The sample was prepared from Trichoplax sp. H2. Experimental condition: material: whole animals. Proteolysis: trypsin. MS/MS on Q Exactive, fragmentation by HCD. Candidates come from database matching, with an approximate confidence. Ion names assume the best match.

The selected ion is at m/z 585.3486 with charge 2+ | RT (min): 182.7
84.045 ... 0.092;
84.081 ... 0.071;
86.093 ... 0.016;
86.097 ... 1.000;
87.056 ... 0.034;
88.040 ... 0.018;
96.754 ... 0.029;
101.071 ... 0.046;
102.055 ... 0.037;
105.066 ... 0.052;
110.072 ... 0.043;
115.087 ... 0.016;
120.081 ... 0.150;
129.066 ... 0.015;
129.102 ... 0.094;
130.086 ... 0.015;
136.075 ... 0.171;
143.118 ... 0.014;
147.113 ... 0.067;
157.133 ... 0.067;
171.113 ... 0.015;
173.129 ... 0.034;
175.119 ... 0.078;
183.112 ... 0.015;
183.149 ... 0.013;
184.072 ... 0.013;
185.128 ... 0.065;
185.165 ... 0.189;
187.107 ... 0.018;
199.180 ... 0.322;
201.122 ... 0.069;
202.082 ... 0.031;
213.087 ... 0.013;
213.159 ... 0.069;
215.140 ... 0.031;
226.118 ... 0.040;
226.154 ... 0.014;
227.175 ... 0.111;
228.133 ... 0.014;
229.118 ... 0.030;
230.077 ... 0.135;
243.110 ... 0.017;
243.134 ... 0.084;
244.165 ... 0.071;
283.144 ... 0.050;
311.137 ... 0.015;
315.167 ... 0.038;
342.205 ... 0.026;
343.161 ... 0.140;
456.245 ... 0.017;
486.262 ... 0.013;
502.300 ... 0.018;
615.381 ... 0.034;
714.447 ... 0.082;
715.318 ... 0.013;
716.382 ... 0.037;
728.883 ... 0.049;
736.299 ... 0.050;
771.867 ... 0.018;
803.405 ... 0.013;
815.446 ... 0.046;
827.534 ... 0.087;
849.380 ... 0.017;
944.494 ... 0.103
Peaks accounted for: 147.113: y1 | 502.300: y4 | 615.381: y5 | 714.447: y6 | 827.534: y7 | 230.077: b2 | 343.161: b3 | 456.245: b4 | 129.102: y1-H2O | 130.086: y1-NH3 | 87.056: a1 | 202.082: a2 | 315.167: a3 | 84.045: imm. Q-NH3 | 84.081: imm. K-NH3 | 86.097: imm. L/I | 88.040: imm. D | 101.071: imm. Q
Best candidate: NDIIVINQIK (99%)
Mass error: +0.9 ppm
Protein match: Large ribosomal subunit protein bL21m (TRIADDRAFT_54812, B3RT26)
Observed mass: 1168.683 Da